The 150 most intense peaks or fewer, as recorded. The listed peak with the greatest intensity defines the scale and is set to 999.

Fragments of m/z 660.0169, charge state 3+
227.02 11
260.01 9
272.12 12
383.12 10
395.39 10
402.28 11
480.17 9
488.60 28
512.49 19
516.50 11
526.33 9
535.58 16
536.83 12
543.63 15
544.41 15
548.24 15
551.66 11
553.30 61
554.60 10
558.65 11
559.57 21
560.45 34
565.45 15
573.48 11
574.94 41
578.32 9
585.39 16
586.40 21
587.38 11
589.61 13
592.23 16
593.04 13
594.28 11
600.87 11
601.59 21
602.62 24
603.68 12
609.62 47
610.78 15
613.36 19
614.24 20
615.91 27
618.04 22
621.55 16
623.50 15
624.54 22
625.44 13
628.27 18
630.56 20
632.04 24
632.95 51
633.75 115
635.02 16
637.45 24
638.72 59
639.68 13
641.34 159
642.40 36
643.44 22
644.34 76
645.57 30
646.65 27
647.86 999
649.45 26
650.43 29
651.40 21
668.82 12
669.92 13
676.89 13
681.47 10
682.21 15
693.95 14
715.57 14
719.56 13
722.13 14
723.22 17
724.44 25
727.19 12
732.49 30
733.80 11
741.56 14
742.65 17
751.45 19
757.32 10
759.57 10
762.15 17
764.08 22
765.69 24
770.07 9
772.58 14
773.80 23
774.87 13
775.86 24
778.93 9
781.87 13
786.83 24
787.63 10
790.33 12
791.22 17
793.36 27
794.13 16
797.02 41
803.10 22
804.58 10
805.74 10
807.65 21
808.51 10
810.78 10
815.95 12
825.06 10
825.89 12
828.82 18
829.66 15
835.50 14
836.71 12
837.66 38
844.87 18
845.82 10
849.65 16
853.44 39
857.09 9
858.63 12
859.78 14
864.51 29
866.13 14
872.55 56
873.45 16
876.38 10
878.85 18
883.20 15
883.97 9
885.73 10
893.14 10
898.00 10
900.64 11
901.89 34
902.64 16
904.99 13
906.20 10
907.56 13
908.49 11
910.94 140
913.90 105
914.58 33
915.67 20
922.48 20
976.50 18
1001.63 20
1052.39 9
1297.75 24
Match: SALNQISTTPGITGYTTPR
Chance of being right: 90%
Also possible: none in contention
Chemical formula: C85H140N24O30
Bonds covered: 4 of 18
Protein match: Probable zinc transporter MSC2 (MSC2, Q03455)
Residues: 598-616
Neutral mass: 1977.029 Da
Fragment annotation:
* 910.94 = y17^2+
* 633.75 = b13-18^2+
* 632.95 = y12^2+
* 797.02 = y15^2+
* 637.45 = y5

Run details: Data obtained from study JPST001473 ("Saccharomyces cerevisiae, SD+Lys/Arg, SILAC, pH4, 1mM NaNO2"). The biological material was derived from Saccharomyces cerevisiae. Recorded for this sample: material: whole cells; medium: SD medium pH 4.0 with arginine and lysine; time: 1 h; extract: SDS-PAGE gel slice, trypsin digest; silac mix: light untreated control and heavy 1 mM NaNO2. enzyme=trypsin. Acquisition: CID on LTQ Orbitrap. Low-resolution MS/MS; allow 0.5 m/z on fragment masses.